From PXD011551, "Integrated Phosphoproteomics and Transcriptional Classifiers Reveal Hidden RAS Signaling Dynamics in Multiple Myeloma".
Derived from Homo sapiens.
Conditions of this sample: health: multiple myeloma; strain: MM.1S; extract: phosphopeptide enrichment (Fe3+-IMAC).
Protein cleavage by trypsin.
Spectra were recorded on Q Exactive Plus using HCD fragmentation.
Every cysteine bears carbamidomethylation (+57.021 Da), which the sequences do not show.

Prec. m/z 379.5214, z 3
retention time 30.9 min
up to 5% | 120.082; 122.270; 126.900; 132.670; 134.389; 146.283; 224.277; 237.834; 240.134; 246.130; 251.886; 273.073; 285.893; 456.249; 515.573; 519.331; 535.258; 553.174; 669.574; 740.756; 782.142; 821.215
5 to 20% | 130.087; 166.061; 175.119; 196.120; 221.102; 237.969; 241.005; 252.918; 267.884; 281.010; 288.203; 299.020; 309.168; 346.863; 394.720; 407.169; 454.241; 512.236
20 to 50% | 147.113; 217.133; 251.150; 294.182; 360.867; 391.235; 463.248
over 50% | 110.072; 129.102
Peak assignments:
147.113 y1 +K
294.182 y2 +F
391.235 y3 +P
196.120 y3++
519.331 y4 +K
512.236 y8++
251.150 b2 +LH
129.102 y1-H2O
130.087 y1-NH3
394.720 y7-H3PO4++
463.248 y8-H3PO4++
346.863 parent-H3PO4+++
110.072 imm(H)
120.082 imm(F)
Sequences that fit: {"LHT(+79.97)GEKPFK": "90%", "IHT(+79.97)GEKPFK": "5%"}
The I/L forms fit the peaks equally well.
Formula: C49H78N13O16P
Mass error: -0.3 ppm
Matched intensity: 60%
Order taken from the database: T3-E5